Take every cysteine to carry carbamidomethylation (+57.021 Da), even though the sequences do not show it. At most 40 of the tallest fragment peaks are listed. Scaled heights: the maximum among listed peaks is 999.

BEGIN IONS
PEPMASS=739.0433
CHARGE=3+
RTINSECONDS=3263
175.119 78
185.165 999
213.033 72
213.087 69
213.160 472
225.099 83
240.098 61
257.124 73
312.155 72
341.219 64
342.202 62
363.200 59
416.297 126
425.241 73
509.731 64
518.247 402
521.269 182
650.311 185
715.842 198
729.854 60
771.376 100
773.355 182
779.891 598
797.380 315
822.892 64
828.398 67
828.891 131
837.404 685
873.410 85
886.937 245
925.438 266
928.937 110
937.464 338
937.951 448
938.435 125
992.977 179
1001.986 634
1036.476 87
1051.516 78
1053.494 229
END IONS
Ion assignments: 416.297: y3+ +IRK, 779.891: y12++, 837.404: y13++ +N(+0.98), 886.937: y14++ +V, 937.464: y15++ +T, 1001.986: y16++ +E, 1051.516: y17++ +V, 213.160: b2+ +LV, 342.202: b3+ +E, 828.398: y13-H2O++, 828.891: y13-NH3++, 992.977: y16-H2O++, 425.241: b4-H2O+, 185.165: a2+
Interpretation: LVETVN(+0.98)NNFSERHEEIRK
Probability correct: 85%
Other possibilities: something unlisted [15%]
Mods: deamidation on N6 | Formula: C94H151N29O33 | Theoretical neutral mass: 2214.1029 Da | Precursor mass error: +2.3 ppm | Cleavages seen: 7 of 17 | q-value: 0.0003 | From protein: Large ribosomal subunit protein eL8 (rpl-7A, Q966C6) | Taxon: Caenorhabditis elegans | Measured neutral mass: 2214.108 Da

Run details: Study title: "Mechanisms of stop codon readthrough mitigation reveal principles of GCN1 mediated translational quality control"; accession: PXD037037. Organisms in this study: Caenorhabditis elegans and Homo sapiens. Protease used: trypsin. Instrument: Q Exactive HF; fragmentation: HCD.